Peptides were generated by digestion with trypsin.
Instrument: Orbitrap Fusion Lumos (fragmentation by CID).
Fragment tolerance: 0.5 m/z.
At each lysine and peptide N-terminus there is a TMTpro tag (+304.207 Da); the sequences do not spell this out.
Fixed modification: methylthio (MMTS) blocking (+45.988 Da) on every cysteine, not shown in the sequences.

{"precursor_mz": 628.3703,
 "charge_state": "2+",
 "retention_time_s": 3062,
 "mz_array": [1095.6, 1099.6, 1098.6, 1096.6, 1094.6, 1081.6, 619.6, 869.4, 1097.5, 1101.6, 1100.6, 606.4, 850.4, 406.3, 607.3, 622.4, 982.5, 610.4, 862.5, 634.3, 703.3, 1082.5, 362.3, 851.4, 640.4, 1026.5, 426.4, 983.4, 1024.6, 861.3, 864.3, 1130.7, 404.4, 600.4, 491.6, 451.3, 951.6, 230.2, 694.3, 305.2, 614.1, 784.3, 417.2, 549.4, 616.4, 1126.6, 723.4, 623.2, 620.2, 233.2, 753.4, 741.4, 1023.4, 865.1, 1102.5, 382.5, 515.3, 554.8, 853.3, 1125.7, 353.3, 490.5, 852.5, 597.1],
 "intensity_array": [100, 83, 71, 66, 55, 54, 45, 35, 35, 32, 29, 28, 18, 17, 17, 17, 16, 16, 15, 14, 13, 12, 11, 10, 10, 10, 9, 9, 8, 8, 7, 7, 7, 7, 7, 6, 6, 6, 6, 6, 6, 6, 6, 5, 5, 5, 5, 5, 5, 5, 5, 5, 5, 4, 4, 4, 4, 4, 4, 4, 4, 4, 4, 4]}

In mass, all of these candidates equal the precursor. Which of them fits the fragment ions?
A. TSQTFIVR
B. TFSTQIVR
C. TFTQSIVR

B: TFSTQIVR. Matched b and y ions by option: 6 for A, 10 for B and 6 for C.

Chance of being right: 99%
Peak assignments: 406.3 = b1; 515.3 = y4; 616.4 = y5; 619.6 = p-H2O^2; 622.4 = b3-H2O; 623.2 = b3-H2O isotope; 640.4 = b3; 703.3 = y6; 723.4 = b4-H2O; 741.4 = b4; 850.4 = y7; 869.4 = b5; 982.5 = b6; 983.4 = b6 isotope; 1081.6 = b7; 1082.5 = b7 isotope